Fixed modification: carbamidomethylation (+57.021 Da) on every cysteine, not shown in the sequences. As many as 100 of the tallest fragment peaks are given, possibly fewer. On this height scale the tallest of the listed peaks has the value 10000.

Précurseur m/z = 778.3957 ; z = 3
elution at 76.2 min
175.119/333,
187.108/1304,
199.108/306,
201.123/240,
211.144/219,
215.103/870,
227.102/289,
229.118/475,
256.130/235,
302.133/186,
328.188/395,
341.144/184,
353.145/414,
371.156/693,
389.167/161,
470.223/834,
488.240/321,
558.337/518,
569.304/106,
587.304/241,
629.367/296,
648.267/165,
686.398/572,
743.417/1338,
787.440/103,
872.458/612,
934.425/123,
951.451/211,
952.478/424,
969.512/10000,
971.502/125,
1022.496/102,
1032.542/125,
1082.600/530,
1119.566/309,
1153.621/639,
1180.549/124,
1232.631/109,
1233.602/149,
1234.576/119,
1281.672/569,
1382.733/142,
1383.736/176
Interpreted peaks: 175.12 y1 | 187.11 a2 | 199.11 internal PE-CO | 211.14 internal LP | 215.10 b2 | 227.10 internal PE | 302.13 b3 | 341.14 internal PEN | 371.16 b4-H2O | 389.17 b4 | 470.22 b5-H2O | 488.24 b5 | 558.34 y5 | 587.30 b6 | 629.37 y6 | 743.42 y7 | 872.46 y8 | 934.43 b9-NH3 | 951.45 b9 | 952.48 y9-NH3 | 969.51 y9 | 1082.60 y10 | 1153.62 y11 | 1180.55 b12 | 1382.73 y14 | 1383.74 y14 M+1
Suggested sequence: DVSSVVSNYTGAALPENAGNLVR
Probability: 99%
Modifications: none; Calculated mass: 2332.1659 Da; Bond coverage: 14 of 22; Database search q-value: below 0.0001; Measured neutral mass: 2332.165 Da

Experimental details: The sample is from Sordaria macrospora. Sample details: strain: R19027 (wild type); genotype: wild type; genome: PRJNA391581; material: mycelium; time: 7 days; medium: BMM liquid medium; method: trypsin digestion, pH 8. Protein digestion was performed with trypsin.